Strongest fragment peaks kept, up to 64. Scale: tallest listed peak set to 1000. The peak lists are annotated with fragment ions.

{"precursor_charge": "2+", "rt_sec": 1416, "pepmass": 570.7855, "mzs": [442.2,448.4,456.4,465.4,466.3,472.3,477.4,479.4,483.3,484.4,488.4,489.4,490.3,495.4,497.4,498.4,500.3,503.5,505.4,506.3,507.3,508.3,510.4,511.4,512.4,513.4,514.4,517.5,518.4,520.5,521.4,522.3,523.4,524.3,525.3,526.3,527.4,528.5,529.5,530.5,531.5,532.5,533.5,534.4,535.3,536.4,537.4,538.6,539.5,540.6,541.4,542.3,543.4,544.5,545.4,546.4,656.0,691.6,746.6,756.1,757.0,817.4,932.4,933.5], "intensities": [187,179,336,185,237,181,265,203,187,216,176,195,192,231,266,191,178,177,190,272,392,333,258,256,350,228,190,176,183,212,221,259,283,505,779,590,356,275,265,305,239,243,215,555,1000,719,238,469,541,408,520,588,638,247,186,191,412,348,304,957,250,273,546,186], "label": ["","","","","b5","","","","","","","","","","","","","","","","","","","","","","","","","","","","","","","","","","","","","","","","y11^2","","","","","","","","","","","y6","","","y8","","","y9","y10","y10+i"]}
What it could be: {"AHDAAEAVAASK": "99%"}
Modified residues: none
Molecular formula: C47H77N15O18
Monoisotopic mass: 1139.5571 Da
Error: -0.6 ppm
Backbone bonds with an ion: 6 of 11
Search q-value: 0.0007
Protein's organism: Trypanosoma cruzi
Measured neutral mass: 1139.556 Da
Residues whose order the peaks leave open: A7-K12

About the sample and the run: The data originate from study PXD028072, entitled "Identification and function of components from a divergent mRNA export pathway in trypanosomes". The sample derives from Trypanosoma cruzi Dm28c. Sample conditions: strain: Dm28c; genotype: wild type. The peptides result from digestion with trypsin. Spectra were acquired on LTQ Orbitrap XL ETD. Low-resolution MS/MS; allow 0.5 m/z on fragment masses.